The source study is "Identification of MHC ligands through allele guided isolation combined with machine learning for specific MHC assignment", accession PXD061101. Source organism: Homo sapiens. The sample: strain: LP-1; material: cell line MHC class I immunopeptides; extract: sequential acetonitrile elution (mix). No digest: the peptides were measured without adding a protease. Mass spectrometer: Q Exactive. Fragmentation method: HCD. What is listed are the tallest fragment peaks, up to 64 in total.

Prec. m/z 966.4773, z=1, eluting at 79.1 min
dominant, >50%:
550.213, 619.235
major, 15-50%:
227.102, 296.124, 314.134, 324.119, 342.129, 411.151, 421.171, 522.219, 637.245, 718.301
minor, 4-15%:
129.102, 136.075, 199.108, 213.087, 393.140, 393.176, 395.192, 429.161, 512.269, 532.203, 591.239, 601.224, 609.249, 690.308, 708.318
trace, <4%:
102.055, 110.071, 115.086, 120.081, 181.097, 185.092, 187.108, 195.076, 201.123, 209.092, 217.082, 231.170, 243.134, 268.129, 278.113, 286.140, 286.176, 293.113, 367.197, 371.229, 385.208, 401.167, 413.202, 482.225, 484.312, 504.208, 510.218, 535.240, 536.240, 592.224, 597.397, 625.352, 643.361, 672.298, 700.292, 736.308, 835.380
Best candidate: (pyro)-QPDPESVVL, very high
PTMs: cyclisation to pyroglutamate on the N-terminus; Precursor mass error: -0.6 ppm; Bonds covered: 7 of 8; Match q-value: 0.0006; From protein: SEC23-interacting protein (SEC23IP, Q9Y6Y8); Protein positions: 304-312; Protein's organism: Homo sapiens
Interpreted peaks: 231.170 (y2); 643.361 (y6); 209.092 (b2); 324.119 (b3); 421.171 (b4); 550.213 (b5); 637.245 (b6); 736.308 (b7); 835.380 (b8); 625.352 (y6-H2O); 532.203 (b5-H2O); 619.235 (b6-H2O); 718.301 (b7-H2O); 181.097 (a2); 296.124 (a3); 393.176 (a4); 522.219 (a5); 609.249 (a6); 708.318 (a7); 185.092 (internal PD-CO); 187.108 (internal SV); 199.108 (internal PE-CO); 213.087 (internal PD); 217.082 (internal ES); 227.102 (internal PE); 286.176 (internal SVV); 314.134 (internal PES); 342.129 (internal DPE); 413.202 (internal PESV); 429.161 (internal DPES); 512.269 (internal PESVV); 102.055 (E immonium)